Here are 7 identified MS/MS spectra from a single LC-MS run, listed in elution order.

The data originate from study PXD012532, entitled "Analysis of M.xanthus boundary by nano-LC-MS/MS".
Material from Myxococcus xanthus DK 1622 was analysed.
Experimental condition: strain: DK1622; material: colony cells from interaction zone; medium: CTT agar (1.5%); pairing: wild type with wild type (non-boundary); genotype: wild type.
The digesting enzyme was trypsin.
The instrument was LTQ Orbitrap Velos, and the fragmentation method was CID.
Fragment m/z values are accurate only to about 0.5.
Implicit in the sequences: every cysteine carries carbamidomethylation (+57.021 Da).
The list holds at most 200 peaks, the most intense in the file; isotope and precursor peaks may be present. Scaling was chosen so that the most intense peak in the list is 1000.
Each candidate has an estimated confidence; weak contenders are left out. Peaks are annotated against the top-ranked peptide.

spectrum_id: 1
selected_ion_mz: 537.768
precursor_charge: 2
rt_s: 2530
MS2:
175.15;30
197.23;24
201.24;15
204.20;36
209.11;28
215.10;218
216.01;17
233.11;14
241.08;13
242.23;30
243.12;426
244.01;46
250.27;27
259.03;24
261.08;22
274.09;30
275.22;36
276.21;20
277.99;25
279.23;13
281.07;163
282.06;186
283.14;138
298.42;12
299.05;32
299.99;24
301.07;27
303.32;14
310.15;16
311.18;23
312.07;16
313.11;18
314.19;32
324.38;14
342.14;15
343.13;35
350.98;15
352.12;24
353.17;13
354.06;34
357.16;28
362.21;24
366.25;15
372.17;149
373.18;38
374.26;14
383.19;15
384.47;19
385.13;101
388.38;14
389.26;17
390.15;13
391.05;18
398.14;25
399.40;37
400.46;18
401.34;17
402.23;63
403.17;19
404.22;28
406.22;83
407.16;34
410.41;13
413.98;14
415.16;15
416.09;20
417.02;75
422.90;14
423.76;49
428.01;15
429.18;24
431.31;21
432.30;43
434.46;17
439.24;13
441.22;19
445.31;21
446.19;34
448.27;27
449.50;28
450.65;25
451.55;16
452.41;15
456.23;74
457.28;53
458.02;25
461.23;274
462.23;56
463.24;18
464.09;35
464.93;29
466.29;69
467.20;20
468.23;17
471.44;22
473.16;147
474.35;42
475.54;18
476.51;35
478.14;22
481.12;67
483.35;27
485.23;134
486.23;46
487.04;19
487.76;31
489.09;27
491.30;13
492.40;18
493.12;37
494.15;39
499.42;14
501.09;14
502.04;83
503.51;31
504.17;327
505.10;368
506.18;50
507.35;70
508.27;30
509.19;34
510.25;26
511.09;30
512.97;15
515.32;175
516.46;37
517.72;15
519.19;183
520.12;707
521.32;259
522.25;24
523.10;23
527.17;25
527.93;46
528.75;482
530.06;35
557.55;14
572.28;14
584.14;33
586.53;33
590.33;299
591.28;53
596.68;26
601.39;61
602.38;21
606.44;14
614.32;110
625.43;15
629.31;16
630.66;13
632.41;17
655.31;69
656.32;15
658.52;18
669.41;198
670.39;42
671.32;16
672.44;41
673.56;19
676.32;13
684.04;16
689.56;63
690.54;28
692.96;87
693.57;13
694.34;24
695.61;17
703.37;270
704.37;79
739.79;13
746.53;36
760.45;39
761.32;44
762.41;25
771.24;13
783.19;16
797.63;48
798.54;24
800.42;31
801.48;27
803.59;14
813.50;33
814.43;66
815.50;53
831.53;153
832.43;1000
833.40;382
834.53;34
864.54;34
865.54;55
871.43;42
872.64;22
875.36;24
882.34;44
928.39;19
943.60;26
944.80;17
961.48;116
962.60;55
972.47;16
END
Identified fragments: 204.20: y2 +GK; 275.22: y3 +A; 404.22: y4 +E; 461.23: y5 +G; 590.33: y6 +E; 703.37: y7 +L; 832.43: y8 +E; 961.48: y9 +E; 243.12: b2 +IE; 372.17: b3 +E; 485.23: b4 +L; 614.32: b5 +E; 800.42: b7 +GE; 871.43: b8 +A; 814.43: y8-H2O; 215.10: a2; 528.75: prec-H2O^2; 373.18: b3 iso1; 462.23: y5 iso1; 486.23: b4 iso1; 591.28: y6 iso1; 704.37: y7 iso1; 833.40: y8 iso1; 962.60: y9 iso1
Possible sequences:
  IEELEGEAGK, 0.99
Formula: C45H75N11O19 | Matched intensity: 37%

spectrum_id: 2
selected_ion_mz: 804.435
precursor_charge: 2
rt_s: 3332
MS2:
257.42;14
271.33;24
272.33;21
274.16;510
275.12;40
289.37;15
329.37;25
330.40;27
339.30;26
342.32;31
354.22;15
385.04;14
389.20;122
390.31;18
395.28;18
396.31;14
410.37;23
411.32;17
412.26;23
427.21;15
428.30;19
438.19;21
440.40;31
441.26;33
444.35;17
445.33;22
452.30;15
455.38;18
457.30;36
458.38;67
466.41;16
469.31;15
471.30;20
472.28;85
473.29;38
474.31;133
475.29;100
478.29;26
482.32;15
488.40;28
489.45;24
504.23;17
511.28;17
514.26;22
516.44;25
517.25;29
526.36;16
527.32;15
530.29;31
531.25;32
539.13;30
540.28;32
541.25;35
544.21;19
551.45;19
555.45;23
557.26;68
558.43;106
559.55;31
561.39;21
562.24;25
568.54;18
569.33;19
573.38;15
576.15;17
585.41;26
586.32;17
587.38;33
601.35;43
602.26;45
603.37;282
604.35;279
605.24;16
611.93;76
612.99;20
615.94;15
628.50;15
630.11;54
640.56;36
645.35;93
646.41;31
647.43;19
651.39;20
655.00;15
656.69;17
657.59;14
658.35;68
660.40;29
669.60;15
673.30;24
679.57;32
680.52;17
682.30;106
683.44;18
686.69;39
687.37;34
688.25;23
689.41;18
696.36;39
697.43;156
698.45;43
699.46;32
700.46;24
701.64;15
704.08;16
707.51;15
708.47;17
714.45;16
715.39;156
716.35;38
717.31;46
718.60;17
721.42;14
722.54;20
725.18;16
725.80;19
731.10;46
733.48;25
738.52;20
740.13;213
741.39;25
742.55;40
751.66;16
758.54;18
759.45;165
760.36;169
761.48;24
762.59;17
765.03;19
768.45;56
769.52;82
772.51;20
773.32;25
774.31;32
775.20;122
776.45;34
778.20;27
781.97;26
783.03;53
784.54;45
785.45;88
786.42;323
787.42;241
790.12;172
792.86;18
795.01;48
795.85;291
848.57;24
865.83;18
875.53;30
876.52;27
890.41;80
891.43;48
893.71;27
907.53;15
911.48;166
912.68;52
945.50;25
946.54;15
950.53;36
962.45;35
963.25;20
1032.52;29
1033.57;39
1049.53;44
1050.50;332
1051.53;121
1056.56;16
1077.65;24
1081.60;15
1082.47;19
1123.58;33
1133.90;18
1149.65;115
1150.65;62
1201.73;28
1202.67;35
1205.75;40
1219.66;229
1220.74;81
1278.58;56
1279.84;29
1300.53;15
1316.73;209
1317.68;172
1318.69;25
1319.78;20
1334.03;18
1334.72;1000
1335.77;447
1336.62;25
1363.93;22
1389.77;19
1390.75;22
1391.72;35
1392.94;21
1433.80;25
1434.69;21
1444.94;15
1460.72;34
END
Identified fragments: 274.16: y2 +VR; 389.20: y3 +D; 561.39: y5 +GD; 658.35: y6 +P; 715.39: y7 +G; 911.48: y9 +PV; 740.13: y15^2; 541.25: b6; 697.43: b7 +R; 950.53: b10 +PVG; 1219.66: b13 +PGD; 1334.72: b14 +D; 1433.80: b15 +V; 1049.53: y10-H2O; 1050.50: y10-NH3; 875.53: b9-H2O; 1201.73: b13-H2O; 1202.67: b13-NH3; 1316.73: b14-H2O; 390.31: y3 iso1; 698.45: b7 iso1; 716.35: y7 iso1; 1051.53: y10-NH3 iso1; 1220.74: b13 iso1; 1335.77: b14 iso1; 1434.69: b15 iso1
Possible sequences:
  ELGGALRPVGPGDDVR, 0.99
Formula: C68H114N22O23 | Matched intensity: 37%

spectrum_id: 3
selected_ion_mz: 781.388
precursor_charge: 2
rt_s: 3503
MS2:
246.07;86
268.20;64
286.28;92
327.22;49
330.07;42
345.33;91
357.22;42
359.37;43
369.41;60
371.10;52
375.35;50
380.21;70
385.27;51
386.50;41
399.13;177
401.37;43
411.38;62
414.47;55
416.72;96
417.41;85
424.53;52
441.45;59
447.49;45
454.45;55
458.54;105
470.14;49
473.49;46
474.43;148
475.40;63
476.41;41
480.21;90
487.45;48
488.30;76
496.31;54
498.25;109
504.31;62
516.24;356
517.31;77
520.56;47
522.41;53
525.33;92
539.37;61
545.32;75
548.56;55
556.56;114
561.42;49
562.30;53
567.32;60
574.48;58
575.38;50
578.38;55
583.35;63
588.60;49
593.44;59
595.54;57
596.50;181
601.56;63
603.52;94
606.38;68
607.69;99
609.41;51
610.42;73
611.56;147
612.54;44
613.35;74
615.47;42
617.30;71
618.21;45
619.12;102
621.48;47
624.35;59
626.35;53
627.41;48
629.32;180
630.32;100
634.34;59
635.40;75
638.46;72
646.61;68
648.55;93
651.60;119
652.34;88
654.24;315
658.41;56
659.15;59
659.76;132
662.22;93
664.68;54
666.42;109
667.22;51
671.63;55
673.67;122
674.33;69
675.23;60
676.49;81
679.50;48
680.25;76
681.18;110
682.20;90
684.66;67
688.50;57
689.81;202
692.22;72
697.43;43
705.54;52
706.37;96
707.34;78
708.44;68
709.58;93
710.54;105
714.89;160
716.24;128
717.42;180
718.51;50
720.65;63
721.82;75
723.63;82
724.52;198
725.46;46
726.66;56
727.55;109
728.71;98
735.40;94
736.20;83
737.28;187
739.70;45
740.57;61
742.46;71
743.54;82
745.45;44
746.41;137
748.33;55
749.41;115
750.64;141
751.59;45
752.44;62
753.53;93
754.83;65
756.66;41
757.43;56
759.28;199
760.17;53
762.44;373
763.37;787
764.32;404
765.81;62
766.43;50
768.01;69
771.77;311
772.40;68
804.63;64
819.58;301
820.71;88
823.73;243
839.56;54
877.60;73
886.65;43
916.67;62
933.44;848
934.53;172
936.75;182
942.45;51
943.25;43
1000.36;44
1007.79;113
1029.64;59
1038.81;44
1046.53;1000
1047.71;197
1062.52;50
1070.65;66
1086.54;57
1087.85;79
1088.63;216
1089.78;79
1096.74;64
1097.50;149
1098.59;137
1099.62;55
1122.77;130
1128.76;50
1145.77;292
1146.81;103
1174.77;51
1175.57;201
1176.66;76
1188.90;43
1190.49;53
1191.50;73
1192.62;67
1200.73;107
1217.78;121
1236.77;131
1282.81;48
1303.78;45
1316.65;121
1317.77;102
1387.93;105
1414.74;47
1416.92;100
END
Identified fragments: 246.07: y2 +AR; 345.33: y3 +V; 474.43: y4 +E; 545.32: y5 +A; 819.58: y7 +CN; 933.44: y8 +N; 1046.53: y9 +I; 1145.77: y10 +V; 417.41: b4; 516.24: b5 +V; 629.32: b6 +I; 743.54: b7 +N; 1088.63: b10 +CNA; 1316.65: b12 +EV; 399.13: b4-H2O; 498.25: b5-H2O; 488.30: a5; 475.40: y4 iso1; 517.31: b5 iso1; 820.71: y7 iso1; 934.53: y8 iso1; 1047.71: y9 iso1; 1089.78: b10 iso1; 1146.81: y10 iso1; 1317.77: b12 iso1
Possible sequences:
  DSTLVINCNAEVAR, 0.99
Formula: C63H108N20O24S | Matched intensity: 25%

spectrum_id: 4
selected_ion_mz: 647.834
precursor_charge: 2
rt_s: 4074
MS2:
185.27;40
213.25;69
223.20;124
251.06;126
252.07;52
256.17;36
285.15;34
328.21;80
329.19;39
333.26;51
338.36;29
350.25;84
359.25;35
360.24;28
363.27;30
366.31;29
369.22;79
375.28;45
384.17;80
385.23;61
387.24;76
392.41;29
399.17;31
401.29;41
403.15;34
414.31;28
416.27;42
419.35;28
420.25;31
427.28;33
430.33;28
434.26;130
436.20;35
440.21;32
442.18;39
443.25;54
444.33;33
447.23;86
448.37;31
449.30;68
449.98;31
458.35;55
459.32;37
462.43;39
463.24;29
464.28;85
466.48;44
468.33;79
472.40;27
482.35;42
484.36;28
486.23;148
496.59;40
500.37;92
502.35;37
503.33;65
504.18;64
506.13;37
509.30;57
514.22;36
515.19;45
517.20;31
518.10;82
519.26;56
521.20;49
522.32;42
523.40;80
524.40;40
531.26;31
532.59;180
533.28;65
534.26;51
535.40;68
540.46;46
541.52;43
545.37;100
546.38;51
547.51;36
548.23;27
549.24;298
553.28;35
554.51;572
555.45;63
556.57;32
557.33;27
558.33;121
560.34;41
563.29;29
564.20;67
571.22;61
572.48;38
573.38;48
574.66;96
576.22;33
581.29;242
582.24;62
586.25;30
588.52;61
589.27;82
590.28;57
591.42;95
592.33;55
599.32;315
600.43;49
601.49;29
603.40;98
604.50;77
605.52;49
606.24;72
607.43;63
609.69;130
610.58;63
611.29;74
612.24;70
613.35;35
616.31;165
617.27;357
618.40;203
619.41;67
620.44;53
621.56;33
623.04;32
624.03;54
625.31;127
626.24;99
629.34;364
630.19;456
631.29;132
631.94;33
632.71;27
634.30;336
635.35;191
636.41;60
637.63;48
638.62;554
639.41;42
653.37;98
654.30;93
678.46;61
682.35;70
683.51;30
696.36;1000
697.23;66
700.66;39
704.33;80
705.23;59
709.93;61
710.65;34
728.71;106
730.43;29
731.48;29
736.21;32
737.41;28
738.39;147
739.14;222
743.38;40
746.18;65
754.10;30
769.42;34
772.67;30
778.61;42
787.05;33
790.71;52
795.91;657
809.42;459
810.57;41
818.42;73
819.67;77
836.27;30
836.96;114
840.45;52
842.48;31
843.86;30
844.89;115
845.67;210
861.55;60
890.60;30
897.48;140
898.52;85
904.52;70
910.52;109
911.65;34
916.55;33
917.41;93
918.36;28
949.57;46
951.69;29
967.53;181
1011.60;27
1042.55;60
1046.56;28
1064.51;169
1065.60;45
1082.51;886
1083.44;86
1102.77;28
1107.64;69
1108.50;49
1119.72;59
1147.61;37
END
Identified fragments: 333.26: y3 +SAR; 434.26: y4 +T; 549.24: y5 +D; 696.36: y6 +F; 809.42: y7 +I; 910.52: y8 +T; 967.53: y9 +G; 1082.51: y10 +D; 591.42: y11^2 +V; 213.25: b2 +LV; 328.21: b3 +D; 486.23: b5 +GT; 599.32: b6 +I; 1064.51: y10-H2O; 581.29: b6-H2O; 638.62: prec-H2O^2; 582.24: b6-H2O iso1; 600.43: b6 iso1; 697.23: y6 iso1; 810.57: y7 iso1; 911.65: y8 iso1; 1065.60: y10-H2O iso1; 1083.44: y10 iso1
Possible sequences:
  LVDGTIFDTSAR, 0.99
Formula: C56H91N15O20 | Matched intensity: 29%

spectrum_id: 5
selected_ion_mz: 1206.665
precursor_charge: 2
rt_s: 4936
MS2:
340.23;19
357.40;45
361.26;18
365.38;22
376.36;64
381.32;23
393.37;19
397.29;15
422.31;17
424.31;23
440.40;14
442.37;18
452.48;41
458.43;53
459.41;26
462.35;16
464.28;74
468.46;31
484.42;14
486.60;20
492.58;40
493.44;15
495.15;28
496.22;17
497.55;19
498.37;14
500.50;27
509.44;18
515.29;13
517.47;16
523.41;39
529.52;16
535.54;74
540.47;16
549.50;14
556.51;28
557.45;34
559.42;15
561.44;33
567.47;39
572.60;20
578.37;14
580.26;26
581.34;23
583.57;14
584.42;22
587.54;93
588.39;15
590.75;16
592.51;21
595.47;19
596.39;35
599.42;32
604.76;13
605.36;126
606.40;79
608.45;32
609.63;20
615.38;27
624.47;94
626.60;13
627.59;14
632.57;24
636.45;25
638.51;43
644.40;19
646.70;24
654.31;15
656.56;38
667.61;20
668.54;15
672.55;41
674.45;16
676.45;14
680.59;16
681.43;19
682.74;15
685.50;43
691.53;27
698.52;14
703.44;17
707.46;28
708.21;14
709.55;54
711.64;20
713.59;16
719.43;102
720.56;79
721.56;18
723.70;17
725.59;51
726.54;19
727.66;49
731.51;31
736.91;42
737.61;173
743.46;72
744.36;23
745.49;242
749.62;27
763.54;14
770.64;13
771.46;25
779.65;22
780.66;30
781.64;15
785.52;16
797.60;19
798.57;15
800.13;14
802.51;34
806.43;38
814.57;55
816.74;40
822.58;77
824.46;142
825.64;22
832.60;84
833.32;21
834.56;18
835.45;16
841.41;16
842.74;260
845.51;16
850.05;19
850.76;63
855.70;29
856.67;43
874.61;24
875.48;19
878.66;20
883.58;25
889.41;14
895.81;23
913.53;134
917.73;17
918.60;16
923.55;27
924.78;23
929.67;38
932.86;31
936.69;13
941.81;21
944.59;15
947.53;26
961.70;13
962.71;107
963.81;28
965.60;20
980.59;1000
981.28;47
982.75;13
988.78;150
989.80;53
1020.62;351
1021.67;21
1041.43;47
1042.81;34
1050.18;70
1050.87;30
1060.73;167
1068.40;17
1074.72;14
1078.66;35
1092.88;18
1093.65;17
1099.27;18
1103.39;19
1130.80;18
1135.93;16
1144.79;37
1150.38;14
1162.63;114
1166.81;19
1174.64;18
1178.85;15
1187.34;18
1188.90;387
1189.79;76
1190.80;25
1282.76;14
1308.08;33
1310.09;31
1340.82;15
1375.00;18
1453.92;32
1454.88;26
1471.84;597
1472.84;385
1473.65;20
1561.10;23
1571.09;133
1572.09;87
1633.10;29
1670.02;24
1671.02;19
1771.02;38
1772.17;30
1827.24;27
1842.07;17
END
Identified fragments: 780.66: y8; 988.78: y10 +AH; 1471.84: y15; 1571.09: y16 +V; 1670.02: y17 +V; 1771.02: y18 +T; 743.46: b8; 842.74: b9 +V; 941.81: b10 +V; 1310.09: b14; 1633.10: b17 +DAH; 1827.24: b19 +GH; 1453.92: y15-H2O; 624.47: b7-H2O; 725.59: b8-H2O; 824.46: b9-H2O; 1020.62: b11-H2O; 814.57: a9; 726.54: b8-H2O iso1; 744.36: b8 iso1; 781.64: y8 iso1; 825.64: b9-H2O iso1; 989.80: y10 iso1; 1021.67: b11-H2O iso1; 1472.84: y15 iso1; 1572.09: y16 iso1; 1671.02: y17 iso1; 1772.17: y18 iso1
Possible sequences:
  VVDLGSATVVPGLTDAHGHLAGLGR, 0.90
Formula: C105H174N32O33 | Matched intensity: 29%

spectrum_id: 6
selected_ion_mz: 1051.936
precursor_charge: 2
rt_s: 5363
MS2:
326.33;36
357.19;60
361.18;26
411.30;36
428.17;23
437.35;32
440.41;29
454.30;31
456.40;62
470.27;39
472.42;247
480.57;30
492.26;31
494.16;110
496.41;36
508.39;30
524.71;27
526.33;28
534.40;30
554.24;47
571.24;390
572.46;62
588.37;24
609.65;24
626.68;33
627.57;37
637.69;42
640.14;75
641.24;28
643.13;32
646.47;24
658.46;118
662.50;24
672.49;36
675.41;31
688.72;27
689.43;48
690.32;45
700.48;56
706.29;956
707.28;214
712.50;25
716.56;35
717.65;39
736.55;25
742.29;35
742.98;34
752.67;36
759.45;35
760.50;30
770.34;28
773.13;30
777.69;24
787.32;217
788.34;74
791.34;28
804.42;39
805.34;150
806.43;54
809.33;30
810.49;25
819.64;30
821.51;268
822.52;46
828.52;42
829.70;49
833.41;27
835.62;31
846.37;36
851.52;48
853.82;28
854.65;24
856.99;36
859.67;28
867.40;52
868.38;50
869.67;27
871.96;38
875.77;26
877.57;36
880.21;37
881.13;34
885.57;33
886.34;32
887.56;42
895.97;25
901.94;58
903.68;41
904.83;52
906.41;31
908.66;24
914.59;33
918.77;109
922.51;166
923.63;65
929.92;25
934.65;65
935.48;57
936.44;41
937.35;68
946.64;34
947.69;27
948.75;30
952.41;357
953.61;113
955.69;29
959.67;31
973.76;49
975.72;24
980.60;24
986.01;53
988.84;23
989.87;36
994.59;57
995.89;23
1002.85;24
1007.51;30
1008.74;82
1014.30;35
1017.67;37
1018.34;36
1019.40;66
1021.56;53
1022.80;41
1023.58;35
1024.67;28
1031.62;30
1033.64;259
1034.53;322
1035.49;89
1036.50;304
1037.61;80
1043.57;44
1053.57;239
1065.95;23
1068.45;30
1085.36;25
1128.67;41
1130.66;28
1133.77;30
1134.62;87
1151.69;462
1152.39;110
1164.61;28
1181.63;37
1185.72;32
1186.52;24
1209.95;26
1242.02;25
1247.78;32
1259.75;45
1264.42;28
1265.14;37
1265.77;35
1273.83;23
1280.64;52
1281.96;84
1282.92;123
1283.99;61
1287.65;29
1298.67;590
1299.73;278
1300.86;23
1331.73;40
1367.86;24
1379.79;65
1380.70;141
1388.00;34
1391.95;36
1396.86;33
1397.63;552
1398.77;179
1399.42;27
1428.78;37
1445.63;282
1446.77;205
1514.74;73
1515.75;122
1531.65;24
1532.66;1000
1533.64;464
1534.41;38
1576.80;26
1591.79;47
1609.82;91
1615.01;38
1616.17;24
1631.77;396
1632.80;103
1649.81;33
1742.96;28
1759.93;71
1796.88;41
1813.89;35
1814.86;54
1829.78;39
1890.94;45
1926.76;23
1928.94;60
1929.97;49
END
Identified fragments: 437.35: y3 +FDR; 494.16: y4 +G; 706.29: y6 +PD; 821.51: y7 +D; 922.51: y8 +T; 1036.50: y9 +N; 1151.69: y10 +D; 1298.67: y11 +F; 1445.63: y12 +F; 1532.66: y13 +S; 1631.77: y14 +V; 1890.94: y16 +MQ; 472.42: b4; 571.24: b5 +V; 658.46: b6 +S; 805.34: b7 +F; 952.41: b8 +F; 1181.63: b10 +DN; 1397.63: b12 +TD; 1609.82: b14 +PD; 1813.89: b16 +GF; 1928.94: b17 +D; 1134.62: y10-NH3; 1515.75: y13-NH3; 454.30: b4-H2O; 554.24: b5-NH3; 787.32: b7-H2O; 1164.61: b10-NH3; 1380.70: b12-NH3; 1591.79: b14-H2O; 707.28: y6 iso1; 806.43: b7 iso1; 822.52: y7 iso1; 923.63: y8 iso1; 953.61: b8 iso1; 1037.61: y9 iso1; 1299.73: y11 iso1; 1398.77: b12 iso1; 1446.77: y12 iso1; 1533.64: y13 iso1; 1632.80: y14 iso1; 1929.97: b17 iso1
Possible sequences:
  DPMQVSFFDNTDPDGFDR, 0.99
Formula: C91H127N23O33S | Matched intensity: 57%

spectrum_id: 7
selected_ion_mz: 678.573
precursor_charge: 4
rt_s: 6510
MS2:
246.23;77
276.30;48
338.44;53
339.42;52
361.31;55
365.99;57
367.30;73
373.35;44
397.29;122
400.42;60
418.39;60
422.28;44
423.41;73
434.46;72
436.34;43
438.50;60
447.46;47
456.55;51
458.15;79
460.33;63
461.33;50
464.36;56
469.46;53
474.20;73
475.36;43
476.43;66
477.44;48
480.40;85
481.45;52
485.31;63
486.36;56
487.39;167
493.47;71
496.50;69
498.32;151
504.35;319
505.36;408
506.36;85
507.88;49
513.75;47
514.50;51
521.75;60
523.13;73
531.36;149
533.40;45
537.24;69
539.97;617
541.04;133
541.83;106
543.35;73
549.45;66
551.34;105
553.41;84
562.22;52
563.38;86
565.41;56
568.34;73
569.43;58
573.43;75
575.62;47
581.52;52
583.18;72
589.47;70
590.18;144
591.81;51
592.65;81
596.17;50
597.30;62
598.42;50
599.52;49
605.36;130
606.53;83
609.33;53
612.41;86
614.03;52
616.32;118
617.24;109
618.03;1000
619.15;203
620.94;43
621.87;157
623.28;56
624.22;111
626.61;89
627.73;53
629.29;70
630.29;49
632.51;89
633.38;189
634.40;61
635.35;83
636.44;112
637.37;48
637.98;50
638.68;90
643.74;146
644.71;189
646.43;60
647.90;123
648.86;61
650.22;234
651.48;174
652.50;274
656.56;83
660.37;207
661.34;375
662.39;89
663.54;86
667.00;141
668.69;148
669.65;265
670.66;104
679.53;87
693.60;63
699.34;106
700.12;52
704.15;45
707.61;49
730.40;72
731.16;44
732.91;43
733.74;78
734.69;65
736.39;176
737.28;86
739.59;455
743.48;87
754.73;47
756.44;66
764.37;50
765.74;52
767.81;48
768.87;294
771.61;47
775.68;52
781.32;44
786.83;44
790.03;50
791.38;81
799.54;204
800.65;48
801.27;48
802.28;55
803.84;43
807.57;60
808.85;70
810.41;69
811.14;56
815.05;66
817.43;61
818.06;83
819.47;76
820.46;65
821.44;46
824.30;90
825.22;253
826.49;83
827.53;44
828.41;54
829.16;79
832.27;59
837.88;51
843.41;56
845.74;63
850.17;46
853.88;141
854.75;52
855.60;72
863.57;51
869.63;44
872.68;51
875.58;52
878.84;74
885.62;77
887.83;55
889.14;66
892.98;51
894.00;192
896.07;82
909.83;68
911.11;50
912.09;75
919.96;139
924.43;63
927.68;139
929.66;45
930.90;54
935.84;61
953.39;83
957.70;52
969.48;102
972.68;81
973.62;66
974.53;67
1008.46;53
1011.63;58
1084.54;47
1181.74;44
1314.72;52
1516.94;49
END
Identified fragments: 246.23: y2 +AR; 361.31: y3 +D; 498.32: y4 +H; 668.69: y6 +AV; 504.35: y10^2; 539.97: y11^2 +A; 618.03: y13^2 +GV; 699.34: y14^2 +Y; 638.68: y19^3; 505.36: b6; 652.50: b7 +F; 799.54: b8 +F; 927.68: b9 +Q; 1314.72: b13; 739.59: b14^2 +Y; 480.40: y4-H2O; 651.48: y6-NH3; 487.39: b6-H2O; 506.36: b6 iso1; 800.65: b8 iso1
Possible sequences:
  AYGGGVFFQEGSNYGVAGQGPAVHDAR, 0.99
Formula: C120H171N35O38 | Matched intensity: 25%